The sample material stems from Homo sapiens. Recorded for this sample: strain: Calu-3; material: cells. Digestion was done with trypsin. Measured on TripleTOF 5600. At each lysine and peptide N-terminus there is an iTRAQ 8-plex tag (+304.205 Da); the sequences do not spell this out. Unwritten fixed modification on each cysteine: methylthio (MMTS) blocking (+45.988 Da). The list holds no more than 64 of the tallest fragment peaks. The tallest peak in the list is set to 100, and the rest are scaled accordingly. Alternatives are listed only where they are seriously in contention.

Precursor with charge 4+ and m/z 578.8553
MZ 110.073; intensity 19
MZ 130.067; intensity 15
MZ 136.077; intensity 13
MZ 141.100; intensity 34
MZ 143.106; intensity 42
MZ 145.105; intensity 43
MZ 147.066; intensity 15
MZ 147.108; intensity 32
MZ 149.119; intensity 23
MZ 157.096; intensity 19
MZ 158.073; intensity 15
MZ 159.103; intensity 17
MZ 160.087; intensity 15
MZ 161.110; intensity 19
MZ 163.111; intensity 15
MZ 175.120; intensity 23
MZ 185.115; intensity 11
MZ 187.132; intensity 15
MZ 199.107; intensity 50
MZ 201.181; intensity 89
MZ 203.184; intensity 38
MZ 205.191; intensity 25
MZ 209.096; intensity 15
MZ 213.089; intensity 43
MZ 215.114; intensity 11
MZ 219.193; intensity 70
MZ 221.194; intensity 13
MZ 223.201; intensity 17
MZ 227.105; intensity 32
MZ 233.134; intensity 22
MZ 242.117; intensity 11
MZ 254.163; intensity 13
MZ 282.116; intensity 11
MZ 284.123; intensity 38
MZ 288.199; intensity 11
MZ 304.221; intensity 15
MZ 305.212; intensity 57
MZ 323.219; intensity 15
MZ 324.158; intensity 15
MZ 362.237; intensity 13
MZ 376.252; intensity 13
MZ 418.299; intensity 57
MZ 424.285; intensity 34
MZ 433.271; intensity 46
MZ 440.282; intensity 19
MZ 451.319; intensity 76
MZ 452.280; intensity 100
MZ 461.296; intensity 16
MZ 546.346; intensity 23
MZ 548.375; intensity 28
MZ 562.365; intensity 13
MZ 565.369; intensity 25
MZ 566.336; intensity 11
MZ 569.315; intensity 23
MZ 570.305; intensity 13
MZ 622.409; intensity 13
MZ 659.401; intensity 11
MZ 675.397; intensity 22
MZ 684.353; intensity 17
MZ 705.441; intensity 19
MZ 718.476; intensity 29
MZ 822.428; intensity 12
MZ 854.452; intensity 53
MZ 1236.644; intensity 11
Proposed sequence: QLEM(ox)ILNKPGLK [high]
Chemical formula: C83[13C]21H182N25[15N]3O27S
Theoretical neutral mass: 2311.4066 Da
Cleavages seen: 5 of 11
Precursor neutral mass: 2311.392 Da
Order not shown by the fragments: L2-E3, I5-K8, P9-L11
Peak identities:
- 305.212: whole tag
- 433.271: b(1)
- 451.319: y(1)
- 675.397: b(3)
- 718.476: y(4)
- 822.428: b(4)